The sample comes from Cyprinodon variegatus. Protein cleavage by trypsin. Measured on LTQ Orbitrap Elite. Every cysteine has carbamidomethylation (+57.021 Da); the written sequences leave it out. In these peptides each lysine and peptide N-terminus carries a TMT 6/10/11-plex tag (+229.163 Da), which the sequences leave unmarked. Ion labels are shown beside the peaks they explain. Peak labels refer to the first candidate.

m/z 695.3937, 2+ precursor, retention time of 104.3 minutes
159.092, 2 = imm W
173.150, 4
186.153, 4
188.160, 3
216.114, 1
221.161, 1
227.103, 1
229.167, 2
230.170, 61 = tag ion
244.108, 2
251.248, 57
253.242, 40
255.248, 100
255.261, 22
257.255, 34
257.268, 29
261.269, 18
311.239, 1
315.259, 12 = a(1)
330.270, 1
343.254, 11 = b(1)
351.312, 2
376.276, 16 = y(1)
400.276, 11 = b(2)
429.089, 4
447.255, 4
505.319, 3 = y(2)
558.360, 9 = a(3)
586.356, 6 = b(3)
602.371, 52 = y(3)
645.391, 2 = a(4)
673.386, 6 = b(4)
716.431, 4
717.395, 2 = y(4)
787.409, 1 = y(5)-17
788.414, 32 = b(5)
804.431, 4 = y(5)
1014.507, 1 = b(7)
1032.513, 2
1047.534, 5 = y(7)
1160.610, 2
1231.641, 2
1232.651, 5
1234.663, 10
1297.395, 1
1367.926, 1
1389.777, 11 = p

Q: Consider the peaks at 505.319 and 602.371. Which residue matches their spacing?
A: Between the peaks lies a gap of 97.052, matching proline (P), for which the residue mass is 97.053.

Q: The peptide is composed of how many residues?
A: The peptide is 8 residues long.

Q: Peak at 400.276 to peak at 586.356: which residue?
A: That is a gap of 186.080, so it matches tryptophan (W) (residue mass 186.079).

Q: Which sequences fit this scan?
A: LGWSDPEK - 99%

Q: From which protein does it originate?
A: Dicarbonyl/L-xylulose reductase (A0A3Q2CP59), residues 189 to 196.